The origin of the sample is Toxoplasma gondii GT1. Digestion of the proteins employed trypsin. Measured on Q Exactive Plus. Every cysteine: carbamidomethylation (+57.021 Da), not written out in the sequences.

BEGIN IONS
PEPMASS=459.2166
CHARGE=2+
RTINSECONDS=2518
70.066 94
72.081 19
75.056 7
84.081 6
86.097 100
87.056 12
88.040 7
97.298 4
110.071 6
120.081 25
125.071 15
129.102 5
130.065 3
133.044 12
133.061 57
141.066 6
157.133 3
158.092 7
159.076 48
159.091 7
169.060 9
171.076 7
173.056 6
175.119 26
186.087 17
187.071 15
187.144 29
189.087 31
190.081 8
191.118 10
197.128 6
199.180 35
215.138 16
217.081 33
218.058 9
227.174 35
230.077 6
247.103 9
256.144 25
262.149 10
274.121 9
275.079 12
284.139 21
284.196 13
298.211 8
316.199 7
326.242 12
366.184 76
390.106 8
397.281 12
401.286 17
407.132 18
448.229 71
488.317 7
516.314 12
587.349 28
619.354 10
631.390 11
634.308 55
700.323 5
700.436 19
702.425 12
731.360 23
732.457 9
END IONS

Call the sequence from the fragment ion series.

The 2+ precursor ion, m/z 459.2166, has neutral mass 916.419 Da.

Reading from the C-terminal end, the y series starts at water plus a proton (19.018):
y1 175.119: +156.101 = R
y2 262.149: +87.030 = S
y3 448.229: +186.080 = W
y4 634.308: +186.079 = W
y5 731.360: +97.052 = P
The gap from the last y ion to the whole peptide (MH+) is 186.07, which corresponds to possibly W, or A + D, or E + G

Together the steps give [gap 186.07]PWWSR, with each open stretch written as its mass.

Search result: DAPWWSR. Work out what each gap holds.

DA accounts for the 186.07 gap (calc. 186.064).
Its calculated mass is 916.419 Da, and the precursor gives 916.419.

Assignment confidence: almost certain, 98%
Marked peaks: immonium P = 70.066 | a1 = 88.040 | y1-NH3 = 158.092 | a2 = 159.076 | immonium W = 159.091 | b2-H2O = 169.060 | y1 = 175.119 | b2 = 187.071 | y2 = 262.149 | y5²⁺ = 366.184 | y3 = 448.229 | y4 = 634.308 | y5 = 731.360